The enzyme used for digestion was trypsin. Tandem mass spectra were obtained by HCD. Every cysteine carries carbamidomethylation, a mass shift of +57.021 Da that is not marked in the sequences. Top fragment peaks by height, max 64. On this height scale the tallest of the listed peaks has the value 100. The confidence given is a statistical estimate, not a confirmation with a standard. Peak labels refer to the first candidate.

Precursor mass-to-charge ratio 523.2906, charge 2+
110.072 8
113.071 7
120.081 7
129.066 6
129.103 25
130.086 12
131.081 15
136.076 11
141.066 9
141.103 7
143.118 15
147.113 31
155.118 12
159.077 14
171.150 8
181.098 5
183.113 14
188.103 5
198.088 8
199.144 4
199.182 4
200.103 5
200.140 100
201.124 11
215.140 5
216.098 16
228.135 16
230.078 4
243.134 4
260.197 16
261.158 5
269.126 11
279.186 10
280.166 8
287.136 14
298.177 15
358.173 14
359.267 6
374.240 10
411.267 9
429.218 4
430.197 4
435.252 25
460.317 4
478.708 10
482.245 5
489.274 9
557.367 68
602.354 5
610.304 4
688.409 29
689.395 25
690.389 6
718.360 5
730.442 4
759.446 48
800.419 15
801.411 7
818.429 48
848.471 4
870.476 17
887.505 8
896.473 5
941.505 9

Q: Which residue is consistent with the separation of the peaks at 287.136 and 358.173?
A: Observed difference: 71.037. Matching residue: alanine (A). Residue mass: 71.037.

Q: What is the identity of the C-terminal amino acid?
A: K, that is, lysine.

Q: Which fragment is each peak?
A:
147.11 → y1 +K
260.20 → y2 +I
359.27 → y3 +V
460.32 → y4 +T
557.37 → y5 +P
279.19 → y5^2
688.41 → y6 +M
759.45 → y7 +A
887.51 → y8 +Q
159.08 → b2 +AS
287.14 → b3 +Q
358.17 → b4 +A
129.10 → y1-18
130.09 → y1-17
870.48 → y8-17
435.25 → y8-18^2
141.07 → b2-18
269.13 → b3-18
131.08 → a2
183.11 → internal-TV-18
188.10 → internal-SQ-28
198.09 → internal-SQ-18
200.10 → internal-QA
201.12 → internal-TV
216.10 → internal-SQ
280.17 → internal-PTV-18
298.18 → internal-PTV
429.22 → internal-MPTV

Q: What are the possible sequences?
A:
#1 ASQAMPTVIK [confident]

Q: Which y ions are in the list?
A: y1, y2, y3, y4, y5, y6, y7 and y8.

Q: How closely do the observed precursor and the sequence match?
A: A theoretical m/z of 523.2892 puts the error at +2.8 ppm.

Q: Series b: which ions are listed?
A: b2, b3 and b4.

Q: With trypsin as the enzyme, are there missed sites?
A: There are none.